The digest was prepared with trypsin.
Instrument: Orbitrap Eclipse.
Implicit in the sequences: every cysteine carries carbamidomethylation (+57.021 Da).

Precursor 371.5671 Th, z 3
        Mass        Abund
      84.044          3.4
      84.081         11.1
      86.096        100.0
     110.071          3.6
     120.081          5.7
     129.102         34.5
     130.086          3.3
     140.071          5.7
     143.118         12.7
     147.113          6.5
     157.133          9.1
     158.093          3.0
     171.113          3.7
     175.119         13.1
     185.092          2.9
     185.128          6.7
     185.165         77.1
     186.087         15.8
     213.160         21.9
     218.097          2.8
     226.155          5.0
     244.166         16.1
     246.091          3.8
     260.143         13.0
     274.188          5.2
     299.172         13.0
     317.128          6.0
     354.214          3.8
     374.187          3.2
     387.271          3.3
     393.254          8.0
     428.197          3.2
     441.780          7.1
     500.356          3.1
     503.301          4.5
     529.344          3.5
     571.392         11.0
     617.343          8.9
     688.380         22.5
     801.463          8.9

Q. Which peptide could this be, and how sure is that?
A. VIVLANMKPK
Estimated probability: 99%
Other contenders: -

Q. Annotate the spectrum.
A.
147.113  y1
244.166  y2
503.301  y4
617.343  y5
688.380  y6
801.463  y7
213.160  b2
129.102  y1-H2O
130.086  y1-NH3
226.155  y2-H2O
185.165  a2
157.133  int(LA-CO)
158.093  int(AN-CO)
185.128  int(LA)
186.087  int(AN)
218.097  int(NM-CO)
246.091  int(NM)
260.143  int(MK)
299.172  int(LAN)
317.128  int(ANM)
374.187  int(NMK)
84.081  Imm-K-NH3
86.096  Imm-L/I

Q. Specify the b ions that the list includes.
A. b2.

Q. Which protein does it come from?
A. tRNA binding domain-containing protein (TGME49_223140, S8FEB0), residues 364 to 373.

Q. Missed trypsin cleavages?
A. None were missed.